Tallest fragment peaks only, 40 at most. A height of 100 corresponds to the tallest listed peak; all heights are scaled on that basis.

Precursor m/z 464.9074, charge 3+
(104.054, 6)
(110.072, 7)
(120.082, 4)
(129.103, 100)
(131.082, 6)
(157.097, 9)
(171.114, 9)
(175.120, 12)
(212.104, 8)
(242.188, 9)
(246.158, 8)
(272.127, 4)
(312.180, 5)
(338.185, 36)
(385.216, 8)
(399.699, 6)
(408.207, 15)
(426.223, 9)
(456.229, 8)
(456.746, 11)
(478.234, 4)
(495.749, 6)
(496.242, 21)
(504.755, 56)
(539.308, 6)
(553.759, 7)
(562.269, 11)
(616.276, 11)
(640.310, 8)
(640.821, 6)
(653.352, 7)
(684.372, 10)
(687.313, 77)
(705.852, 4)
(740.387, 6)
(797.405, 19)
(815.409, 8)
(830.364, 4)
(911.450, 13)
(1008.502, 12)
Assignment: IGVDPNGSNINHR (prob. 0.99)
Modified residues: none | Chemical formula: C57H93N21O20 | Calculated monoisotopic mass: 1391.6906 Da | Share of listed intensity explained: 63% | Cleavages seen: 12 of 12 | From protein: Phosphoglucosamine mutase (glmM, A0A4P6HRG0) | Neutral mass: 1391.700 Da
Identified fragments: 110.072 [immonium H] | 129.103 [GV-CO internal] | 157.097 [GV internal] | 171.114 [b2] | 175.120 [y1] | 212.104 [PN internal] | 242.188 [a3] | 272.127 [GVD internal] | 312.180 [y2] | 408.207 [y11+++] | 426.223 [y3] | 456.229 [y8++] | 495.749 [y9-H2O++] | 496.242 [y9-NH3++] | 504.755 [y9++] | 539.308 [y4] | 553.759 [y10-NH3++] | 562.269 [y10++] | 640.310 [y12++] | 653.352 [y5] | 740.387 [y6] | 797.405 [y7] | 911.450 [y8] | 1008.502 [y9]

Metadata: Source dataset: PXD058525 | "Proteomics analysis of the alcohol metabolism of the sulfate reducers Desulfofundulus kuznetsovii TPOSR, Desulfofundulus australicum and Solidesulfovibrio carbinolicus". Conditions of this sample: material: cells; genotype: wild type; treatment: electron donor: methanol; dose: 20 mM; medium: sulfate basal medium with cobalt and vitamin B12; time: mid-exponential phase. Digestion protease: trypsin. Instrument: Orbitrap Exploris 480, HCD.